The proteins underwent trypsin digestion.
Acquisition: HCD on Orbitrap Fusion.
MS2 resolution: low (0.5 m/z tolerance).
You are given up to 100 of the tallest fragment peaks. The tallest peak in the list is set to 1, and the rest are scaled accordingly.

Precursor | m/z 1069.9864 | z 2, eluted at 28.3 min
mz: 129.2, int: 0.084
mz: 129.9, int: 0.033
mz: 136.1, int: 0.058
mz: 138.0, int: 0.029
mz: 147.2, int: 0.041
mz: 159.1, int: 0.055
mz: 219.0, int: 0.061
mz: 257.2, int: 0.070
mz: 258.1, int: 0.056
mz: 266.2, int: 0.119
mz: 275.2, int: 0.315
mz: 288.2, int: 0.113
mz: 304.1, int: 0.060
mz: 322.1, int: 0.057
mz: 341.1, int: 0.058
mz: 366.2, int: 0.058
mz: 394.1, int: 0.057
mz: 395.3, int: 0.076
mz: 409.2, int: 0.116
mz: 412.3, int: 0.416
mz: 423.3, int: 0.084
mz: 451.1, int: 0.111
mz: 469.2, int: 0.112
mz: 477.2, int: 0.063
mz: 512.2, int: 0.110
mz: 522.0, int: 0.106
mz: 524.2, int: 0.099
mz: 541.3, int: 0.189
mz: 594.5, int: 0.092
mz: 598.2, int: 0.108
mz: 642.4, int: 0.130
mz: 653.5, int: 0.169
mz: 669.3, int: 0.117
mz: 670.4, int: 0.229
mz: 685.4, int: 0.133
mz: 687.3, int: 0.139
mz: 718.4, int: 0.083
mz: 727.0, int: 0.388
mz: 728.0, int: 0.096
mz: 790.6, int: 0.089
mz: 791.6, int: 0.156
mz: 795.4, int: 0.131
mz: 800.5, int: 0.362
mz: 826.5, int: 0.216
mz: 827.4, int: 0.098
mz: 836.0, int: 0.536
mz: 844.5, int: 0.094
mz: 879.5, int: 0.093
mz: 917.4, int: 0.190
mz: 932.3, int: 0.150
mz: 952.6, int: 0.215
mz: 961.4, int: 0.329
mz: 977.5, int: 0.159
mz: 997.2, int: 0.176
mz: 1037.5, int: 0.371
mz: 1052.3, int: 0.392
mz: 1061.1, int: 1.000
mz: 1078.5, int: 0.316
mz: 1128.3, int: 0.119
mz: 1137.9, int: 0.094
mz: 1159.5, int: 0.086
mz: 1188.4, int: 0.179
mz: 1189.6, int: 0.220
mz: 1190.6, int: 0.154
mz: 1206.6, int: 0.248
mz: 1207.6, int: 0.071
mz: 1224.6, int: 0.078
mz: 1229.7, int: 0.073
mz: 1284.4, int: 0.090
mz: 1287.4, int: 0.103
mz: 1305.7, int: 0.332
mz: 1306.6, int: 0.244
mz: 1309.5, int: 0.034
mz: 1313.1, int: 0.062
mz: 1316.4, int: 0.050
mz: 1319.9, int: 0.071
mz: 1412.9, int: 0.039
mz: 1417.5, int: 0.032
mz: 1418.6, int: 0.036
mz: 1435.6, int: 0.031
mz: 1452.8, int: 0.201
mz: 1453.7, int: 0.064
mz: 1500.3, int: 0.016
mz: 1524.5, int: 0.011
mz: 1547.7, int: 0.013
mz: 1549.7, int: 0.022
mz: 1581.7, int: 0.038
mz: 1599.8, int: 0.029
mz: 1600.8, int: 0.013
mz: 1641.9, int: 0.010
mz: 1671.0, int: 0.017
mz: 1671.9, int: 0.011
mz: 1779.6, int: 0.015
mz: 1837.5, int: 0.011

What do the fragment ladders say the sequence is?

The precursor's neutral mass is 2137.958 Da, given m/z 1069.9864 and charge 2+.

y-ion series, C-terminus onward, starting at 19.018 (water plus a proton):
y1 147.2: +128.2 = K/Q
y2 275.2: +128.0 = K/Q
y3 412.3: +137.1 = H
y4 541.3: +129.0 = E
y5 670.4: +129.1 = E
y6 826.5: +156.1 = R
y(n) 977.5: +151.0 = residues not identified by this step
y(n) 1078.5: +101.0 = T
y(n) 1206.6: +128.1 = K/Q
y(n) 1305.7: +99.1 = V
y(n) 1452.8: +147.1 = F
y(n) 1599.8: +147.0 = F
From the final y ion to the full peptide (MH+): 539.2 = residues not identified by this step

b ladder as read from the N-terminus, with a proton (1.007) as the base:
b(n) 469.2: +468.2 = residues not identified by this step
b(n) 687.3: +218.1 = tentatively A + F, or A + M(+15.99), or C + D, or M + S, order unknown

From b 469.2, y 1599.8 and the neutral mass: 71.0 = A

Together the steps give <gap 468.2>AFFV(K/Q)T<gap 151.0>REEH(K/Q)(K/Q), with each open stretch written as its mass.

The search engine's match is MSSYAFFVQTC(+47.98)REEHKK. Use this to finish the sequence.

468.2: MSSY, 468.168 by calculation
151.0: C(+47.98), 150.994 by calculation
Peptide mass: 2137.956 Da (calculated).

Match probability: 0.85
Peak assignments: y1-H2O at 129.2, imm. Y at 136.1, y1 at 147.2, y2-H2O at 257.2, y2 at 275.2, b3-H2O at 288.2, y3-NH3 at 395.3, y3 at 412.3, b4-H2O at 451.1, b4 at 469.2, a5 at 512.2, y4 at 541.3, y10++ at 653.5, b6-H2O at 669.3, y5 at 670.4, b6 at 687.3, y11++ at 727.0, y12++ at 800.5, y6 at 826.5, y6 iso1 at 827.4, y13++ at 836.0, y14++ at 917.4, y15++ at 961.4, y7 at 977.5, b16++ at 997.2, p-H2O++ at 1061.1, y8 at 1078.5, y9-NH3 at 1189.6, y9-NH3 iso1 at 1190.6, y9 at 1206.6, y9 iso1 at 1207.6, y10 at 1305.7, y10 iso1 at 1306.6, y11 at 1452.8, y11 iso1 at 1453.7, y12 at 1599.8, y12 iso1 at 1600.8